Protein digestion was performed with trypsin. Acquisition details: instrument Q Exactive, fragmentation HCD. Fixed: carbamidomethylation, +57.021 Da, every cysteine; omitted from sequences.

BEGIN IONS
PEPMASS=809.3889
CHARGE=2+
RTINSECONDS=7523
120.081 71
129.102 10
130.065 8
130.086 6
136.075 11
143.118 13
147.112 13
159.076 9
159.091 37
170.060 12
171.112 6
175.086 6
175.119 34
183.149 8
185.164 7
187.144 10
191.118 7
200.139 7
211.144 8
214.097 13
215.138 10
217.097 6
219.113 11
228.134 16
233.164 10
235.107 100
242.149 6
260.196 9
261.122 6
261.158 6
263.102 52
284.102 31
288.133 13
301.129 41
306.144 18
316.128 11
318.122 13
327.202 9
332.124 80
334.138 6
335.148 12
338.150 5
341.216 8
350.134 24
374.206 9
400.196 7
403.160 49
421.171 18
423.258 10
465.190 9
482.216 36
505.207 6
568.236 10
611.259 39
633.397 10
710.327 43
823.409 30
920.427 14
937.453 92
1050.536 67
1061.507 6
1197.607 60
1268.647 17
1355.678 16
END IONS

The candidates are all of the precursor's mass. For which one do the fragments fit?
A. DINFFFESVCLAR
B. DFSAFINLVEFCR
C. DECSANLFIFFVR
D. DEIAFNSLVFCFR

Candidate B, DFSAFINLVEFCR. Matched b and y ions: 1 for A, 15 for B, 1 for C and 2 for D.

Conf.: 0.99
Identified fragments: 120.081 (imm(F)), 159.076 (int(SA)), 175.119 (y1), 191.118 (int(AF-CO)), 200.139 (int(IN-CO)), 219.113 (int(AF)), 228.134 (int(IN)), 233.164 (int(FI-CO)), 235.107 (a2), 261.158 (int(FI)), 263.102 (b2), 288.133 (int(FSA-H2O)), 306.144 (int(FSA)), 318.122 (y2-NH3), 327.202 (int(NLV)), 332.124 (b3-H2O), 335.148 (y2), 341.216 (int(INL)), 350.134 (b3), 403.160 (b4-H2O), 421.171 (b4), 465.190 (y3-NH3), 482.216 (y3), 568.236 (b5), 611.259 (y4), 710.327 (y5), 823.409 (y6), 920.427 (y7-NH3), 937.453 (y7), 1050.536 (y8), 1197.607 (y9), 1268.647 (y10), 1355.678 (y11)